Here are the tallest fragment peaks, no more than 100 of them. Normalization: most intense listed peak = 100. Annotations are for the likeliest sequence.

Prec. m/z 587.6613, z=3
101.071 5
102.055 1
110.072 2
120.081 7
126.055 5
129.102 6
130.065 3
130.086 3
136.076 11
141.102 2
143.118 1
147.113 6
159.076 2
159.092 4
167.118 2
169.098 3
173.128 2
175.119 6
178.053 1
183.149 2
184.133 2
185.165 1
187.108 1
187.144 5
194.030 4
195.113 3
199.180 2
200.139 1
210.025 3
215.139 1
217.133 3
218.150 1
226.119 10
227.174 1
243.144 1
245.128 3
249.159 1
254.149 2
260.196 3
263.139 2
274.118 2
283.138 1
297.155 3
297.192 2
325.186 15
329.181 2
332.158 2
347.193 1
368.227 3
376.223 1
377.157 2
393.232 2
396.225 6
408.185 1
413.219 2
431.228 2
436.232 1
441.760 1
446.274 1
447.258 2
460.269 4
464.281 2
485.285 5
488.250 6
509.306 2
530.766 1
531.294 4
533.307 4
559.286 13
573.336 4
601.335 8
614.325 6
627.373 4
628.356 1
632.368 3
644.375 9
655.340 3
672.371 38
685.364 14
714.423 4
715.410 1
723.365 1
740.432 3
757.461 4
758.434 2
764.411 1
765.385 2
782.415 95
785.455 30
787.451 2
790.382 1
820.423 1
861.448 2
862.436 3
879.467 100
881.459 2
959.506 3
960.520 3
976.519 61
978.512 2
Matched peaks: 175.119 -> y1 +R, 485.285 -> y4 +QLS(-h2o), 243.144 -> y4^2, 614.325 -> y5 +E, 685.364 -> y6 +A, 782.415 -> y7 +P, 879.467 -> y8 +P, 976.519 -> y9 +P, 169.098 -> b2 +AP, 297.155 -> b3 +Q, 396.225 -> b4 +V, 559.286 -> b5 +Y, 672.371 -> b6 +I, 785.455 -> b7 +L, 764.411 -> y7-H2O, 765.385 -> y7-NH3, 862.436 -> y8-NH3, 431.228 -> y8-H2O^2, 655.340 -> b6-NH3, 141.102 -> a2, 368.227 -> a4, 531.294 -> a5, 644.375 -> a6, 757.461 -> a7, 167.118 -> int PP-CO, 195.113 -> int PP, 199.180 -> int IL-CO, 226.119 -> int PQ, 227.174 -> int IL, 263.139 -> int VY, 325.186 -> int PQV, 376.223 -> int VYI, 488.250 -> int PQVY, 601.335 -> int PQVYI, 101.071 -> immonium Q, 102.055 -> immonium E, 136.076 -> immonium Y
Best match: APQVYILPPPAEQLS(-h2o)R (prob. 0.70); else APQVYILPPPAE(-h2o)QLSR (prob. 0.10); else other (prob. 0.20)

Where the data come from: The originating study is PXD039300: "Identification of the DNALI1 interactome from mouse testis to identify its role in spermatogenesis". The sample was prepared from Mus musculus. Recorded for this sample: material: testis; genotype: wild type; treatment: anti-DNALI1 immunoprecipitation; extract: anti-DNALI1 immunoprecipitate; method: Orbitrap Fusion HCD DDA. The proteins were cleaved with trypsin. These are deconvoluted peaks, so an ion of higher charge, the precursor included, can appear at its 1+ m/z.